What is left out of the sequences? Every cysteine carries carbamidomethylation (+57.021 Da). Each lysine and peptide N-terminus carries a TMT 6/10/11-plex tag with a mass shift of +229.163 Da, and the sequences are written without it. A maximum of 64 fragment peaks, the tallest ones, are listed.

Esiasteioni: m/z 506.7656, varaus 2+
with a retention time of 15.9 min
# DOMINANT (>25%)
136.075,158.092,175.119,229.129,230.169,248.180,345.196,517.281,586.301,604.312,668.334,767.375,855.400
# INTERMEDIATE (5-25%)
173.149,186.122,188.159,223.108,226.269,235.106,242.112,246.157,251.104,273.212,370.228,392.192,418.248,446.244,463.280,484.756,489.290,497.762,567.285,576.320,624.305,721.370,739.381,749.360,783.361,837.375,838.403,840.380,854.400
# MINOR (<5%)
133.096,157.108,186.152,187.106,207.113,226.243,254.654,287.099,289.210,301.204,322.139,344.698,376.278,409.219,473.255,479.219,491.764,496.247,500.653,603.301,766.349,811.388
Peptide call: DTASYAR
Est. probability: 0.99
Calculated mass: 1011.5188 Da; Precursor error: -2.1 ppm; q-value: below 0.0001; Protein's organism: Homo sapiens; Observed mass: 1011.517 Da
Peaks accounted for: 136.075 = imm Y | 157.108 = y1-H2O | 158.092 = y1-NH3 | 175.119 = y1 | 207.113 = internal YA-CO | 223.108 = internal SY-CO | 229.129 = y2-NH3 | 230.169 = intact tag | 235.106 = internal YA | 246.157 = y2 | 251.104 = internal SY | 322.139 = internal ASY | 345.196 = b1 | 392.192 = y3-NH3 | 409.219 = y3 | 418.248 = a2 | 446.244 = b2 | 479.219 = y4-NH3 | 489.290 = a3 | 496.247 = y4 | 497.762 = parent-H2O++ | 517.281 = b3 | 567.285 = y5 | 576.320 = a4 | 586.301 = b4-H2O | 604.312 = b4 | 668.334 = y6 | 739.381 = a5 | 749.360 = b5-H2O | 767.375 = b5

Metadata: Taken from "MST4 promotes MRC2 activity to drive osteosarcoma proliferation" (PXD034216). Sample source (organism): Homo sapiens. Experimental condition: strain: SaOS-2; material: osteosarcoma cells; tmt mix: MST4 overexpression and empty vector control, three replicates each. The digestion used trypsin. Recorded with HCD fragmentation (instrument: Orbitrap Fusion).